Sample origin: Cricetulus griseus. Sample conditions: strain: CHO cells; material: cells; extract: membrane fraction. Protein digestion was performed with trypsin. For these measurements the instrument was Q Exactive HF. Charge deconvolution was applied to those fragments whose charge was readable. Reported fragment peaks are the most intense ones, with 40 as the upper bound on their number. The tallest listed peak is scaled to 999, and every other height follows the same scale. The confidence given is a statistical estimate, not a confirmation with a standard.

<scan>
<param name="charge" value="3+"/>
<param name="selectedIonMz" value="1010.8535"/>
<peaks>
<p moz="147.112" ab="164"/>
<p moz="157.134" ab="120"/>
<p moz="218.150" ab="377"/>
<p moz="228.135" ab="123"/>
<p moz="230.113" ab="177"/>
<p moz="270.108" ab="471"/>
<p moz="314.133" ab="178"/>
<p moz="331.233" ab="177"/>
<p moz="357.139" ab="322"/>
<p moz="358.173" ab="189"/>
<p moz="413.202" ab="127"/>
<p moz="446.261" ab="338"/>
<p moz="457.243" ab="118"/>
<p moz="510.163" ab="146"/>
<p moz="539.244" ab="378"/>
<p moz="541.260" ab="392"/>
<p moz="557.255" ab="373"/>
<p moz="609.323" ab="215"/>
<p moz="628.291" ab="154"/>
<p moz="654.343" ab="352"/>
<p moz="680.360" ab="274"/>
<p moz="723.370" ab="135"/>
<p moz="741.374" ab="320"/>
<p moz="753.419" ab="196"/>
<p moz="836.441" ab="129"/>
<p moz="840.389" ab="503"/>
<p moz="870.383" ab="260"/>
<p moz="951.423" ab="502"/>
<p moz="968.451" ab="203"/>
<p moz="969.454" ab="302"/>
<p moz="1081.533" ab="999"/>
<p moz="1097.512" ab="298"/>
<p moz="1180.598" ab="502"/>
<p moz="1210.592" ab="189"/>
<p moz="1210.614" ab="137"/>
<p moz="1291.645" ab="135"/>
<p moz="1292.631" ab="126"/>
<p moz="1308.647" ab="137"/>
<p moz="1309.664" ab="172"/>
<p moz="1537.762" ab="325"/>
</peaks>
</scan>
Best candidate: ALPGDSSLPTDVQLVTQQVIQC[Carbamidomethyl]AYDIAK (prob. 0.99)
PTMs: carbamidomethylation on C22
Precursor error: +0.2 ppm
Intensity explained: 78%
Stretches of unproven order: A1-S6, P9-V15, T16-Q17
Ions assigned: 147.112 y1, 157.134 a2, 218.150 y2, 228.135 int. VQ, 230.113 int. TQ, 270.108 int. PGD, 314.133 int. PTD, 331.233 y3, 357.139 int. PGDS, 358.173 int. TQQ, 413.202 int. PTDV, 446.261 y4, 457.243 int. VTQQ, 510.163 int. C[Carbamidomethyl]AYD, 541.260 b6, 557.255 int. PGDSSL, 609.323 y5, 628.291 b7, 654.343 int. PTDVQL, 680.360 y6, 723.370 b8-H2O, 741.374 b8, 840.389 y7, 951.423 y8-NH3, 968.451 y8, 1081.533 y9, 1180.598 y10, 1308.647 y11, 1537.762 y13